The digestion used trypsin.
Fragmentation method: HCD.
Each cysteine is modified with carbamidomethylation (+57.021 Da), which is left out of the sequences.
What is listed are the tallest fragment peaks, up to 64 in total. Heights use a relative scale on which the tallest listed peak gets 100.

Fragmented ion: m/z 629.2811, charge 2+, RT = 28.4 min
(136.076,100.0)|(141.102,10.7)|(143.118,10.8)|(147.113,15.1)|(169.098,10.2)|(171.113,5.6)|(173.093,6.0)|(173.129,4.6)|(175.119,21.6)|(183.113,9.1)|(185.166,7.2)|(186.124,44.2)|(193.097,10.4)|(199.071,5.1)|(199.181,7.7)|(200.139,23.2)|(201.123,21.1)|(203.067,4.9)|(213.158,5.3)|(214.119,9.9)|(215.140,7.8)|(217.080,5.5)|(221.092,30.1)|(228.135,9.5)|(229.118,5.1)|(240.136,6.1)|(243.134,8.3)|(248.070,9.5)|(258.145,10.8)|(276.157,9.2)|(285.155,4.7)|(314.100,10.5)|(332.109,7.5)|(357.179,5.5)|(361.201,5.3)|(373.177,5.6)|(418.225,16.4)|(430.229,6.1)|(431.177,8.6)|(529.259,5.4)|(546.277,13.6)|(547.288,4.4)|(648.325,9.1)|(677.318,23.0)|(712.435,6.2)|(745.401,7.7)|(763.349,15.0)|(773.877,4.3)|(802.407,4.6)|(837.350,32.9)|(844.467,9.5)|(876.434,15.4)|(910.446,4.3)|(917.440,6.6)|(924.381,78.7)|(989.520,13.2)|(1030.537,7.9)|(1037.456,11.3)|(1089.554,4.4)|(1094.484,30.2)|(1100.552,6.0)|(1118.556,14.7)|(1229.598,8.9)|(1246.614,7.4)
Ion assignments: 136.076 is immonium Y, 143.118 is internal-GL-CO, 171.113 is internal-GL, 173.129 is internal-LS-CO, 175.119 is y1, 183.113 is internal-LS-H2O, 193.097 is a2, 201.123 is internal-LS, 221.092 is b2, 240.136 is internal-GLS-H2O, 248.070 is internal-SC, 258.145 is internal-GLS, 361.201 is y2, 418.225 is y3, 546.277 is y4, 677.318 is y5, 837.350 is y6, 924.381 is y7, 1037.456 is y8, 1094.484 is y9
Suggested sequence: YGLSCMQGWR
Chance of being right: 99%
Mods: only the fixed ones | Molecular formula: C54H80N16O15S2 | Precursor error: +3.7 ppm | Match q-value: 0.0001 | Precursor neutral mass: 1256.548 Da | Order taken from the database: none